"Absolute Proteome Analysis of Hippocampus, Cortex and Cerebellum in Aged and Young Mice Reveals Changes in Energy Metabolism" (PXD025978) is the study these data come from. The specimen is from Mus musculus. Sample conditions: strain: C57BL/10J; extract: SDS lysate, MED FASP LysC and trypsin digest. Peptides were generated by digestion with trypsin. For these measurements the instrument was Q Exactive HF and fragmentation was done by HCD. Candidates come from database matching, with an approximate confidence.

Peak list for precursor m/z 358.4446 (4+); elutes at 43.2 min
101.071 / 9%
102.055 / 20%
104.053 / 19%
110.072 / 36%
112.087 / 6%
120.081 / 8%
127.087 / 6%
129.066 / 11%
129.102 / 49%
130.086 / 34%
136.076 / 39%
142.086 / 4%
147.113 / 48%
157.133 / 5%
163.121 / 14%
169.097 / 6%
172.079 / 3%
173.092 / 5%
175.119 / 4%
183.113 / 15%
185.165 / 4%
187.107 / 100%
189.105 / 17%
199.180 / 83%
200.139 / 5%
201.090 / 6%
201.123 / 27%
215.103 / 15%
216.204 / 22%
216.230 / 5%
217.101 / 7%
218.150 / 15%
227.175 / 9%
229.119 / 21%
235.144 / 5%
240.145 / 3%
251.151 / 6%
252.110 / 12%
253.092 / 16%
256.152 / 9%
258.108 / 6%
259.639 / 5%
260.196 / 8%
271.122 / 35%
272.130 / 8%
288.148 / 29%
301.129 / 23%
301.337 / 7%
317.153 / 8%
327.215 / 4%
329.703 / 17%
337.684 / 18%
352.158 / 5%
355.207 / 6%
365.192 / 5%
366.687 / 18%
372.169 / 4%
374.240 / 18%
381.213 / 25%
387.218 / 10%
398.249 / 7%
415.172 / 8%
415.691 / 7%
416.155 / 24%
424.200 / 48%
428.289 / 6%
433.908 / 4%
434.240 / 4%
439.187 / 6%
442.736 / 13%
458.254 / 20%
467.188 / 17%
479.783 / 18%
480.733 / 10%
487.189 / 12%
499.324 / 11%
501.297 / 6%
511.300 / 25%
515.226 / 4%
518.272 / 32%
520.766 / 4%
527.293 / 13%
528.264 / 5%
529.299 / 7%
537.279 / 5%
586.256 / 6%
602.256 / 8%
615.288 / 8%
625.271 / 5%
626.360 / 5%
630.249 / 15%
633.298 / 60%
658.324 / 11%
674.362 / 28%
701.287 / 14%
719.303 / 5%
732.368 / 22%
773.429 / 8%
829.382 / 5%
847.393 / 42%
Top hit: MRIGAEVYHNLK
ID confidence: very high
Modified residues: none | Mass error: -0.5 ppm | Bond coverage: 9 of 11 | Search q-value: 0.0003 | Measured neutral mass: 1429.749 Da | Peptide ends: one end was not made by the enzyme | Residues whose order the peaks leave open: I3-G4, A5-E6
Explained peaks: Imm-E 102.055, Imm-M 104.053, Imm-H 110.072, Imm-R-NH3 112.087, y1-H2O 129.102, y1-NH3 130.086, Imm-Y 136.076, y1 147.113, y4²⁺ 256.152, internal GAE 258.108, y2 260.196, b2-NH3 271.122, b2 288.148, internal RIG 327.215, y5²⁺ 337.684, internal HNL 365.192, y3 374.240, y6²⁺ 387.218, internal RIGA 398.249, internal YHN 415.172, y11³⁺ 433.908, y11³⁺ 13C 434.240, y7-H2O²⁺ 442.736, b4 458.254, y4 511.300, y5 674.362, y6 773.429